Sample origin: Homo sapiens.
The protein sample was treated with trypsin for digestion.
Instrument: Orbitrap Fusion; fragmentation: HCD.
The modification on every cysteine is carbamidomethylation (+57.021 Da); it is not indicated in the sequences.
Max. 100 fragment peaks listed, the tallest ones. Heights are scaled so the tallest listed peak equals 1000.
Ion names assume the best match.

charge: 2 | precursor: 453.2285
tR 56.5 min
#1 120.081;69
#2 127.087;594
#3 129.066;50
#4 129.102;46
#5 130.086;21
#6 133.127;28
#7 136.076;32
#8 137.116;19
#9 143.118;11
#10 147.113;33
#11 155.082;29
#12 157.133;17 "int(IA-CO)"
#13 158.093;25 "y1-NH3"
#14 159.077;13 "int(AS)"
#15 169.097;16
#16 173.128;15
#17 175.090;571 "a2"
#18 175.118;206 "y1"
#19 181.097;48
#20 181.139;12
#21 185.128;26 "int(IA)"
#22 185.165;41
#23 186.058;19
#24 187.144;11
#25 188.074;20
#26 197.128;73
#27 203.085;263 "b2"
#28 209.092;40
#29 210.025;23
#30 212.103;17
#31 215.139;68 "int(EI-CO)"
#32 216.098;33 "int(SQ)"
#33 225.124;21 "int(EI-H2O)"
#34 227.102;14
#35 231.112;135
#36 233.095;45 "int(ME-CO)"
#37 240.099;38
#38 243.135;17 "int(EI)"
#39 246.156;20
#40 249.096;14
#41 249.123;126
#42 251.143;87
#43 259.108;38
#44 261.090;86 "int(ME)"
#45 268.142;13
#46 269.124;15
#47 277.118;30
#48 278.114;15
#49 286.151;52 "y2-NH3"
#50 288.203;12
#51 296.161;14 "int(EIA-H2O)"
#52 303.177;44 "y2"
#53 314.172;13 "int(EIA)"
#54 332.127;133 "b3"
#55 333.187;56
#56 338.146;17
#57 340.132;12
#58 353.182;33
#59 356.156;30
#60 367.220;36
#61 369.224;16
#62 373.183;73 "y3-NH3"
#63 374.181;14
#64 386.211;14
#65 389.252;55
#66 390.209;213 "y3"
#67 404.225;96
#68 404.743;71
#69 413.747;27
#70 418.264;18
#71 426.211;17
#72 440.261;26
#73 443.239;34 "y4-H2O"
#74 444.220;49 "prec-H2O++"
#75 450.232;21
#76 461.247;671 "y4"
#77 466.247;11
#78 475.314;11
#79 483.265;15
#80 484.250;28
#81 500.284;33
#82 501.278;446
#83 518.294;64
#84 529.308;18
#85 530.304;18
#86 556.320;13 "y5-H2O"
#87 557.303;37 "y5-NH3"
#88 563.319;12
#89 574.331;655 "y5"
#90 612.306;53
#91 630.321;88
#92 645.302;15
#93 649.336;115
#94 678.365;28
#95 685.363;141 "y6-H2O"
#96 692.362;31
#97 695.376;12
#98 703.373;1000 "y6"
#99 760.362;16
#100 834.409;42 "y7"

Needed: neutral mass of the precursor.
904.442 Da. Working: subtract the proton mass 1.00728 from the m/z, then multiply by 2.

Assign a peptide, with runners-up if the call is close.
1. AMEIASQR 0.99

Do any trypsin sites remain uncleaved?
Zero.

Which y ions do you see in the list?
y1, y2, y3, y4, y5, y6 and y7.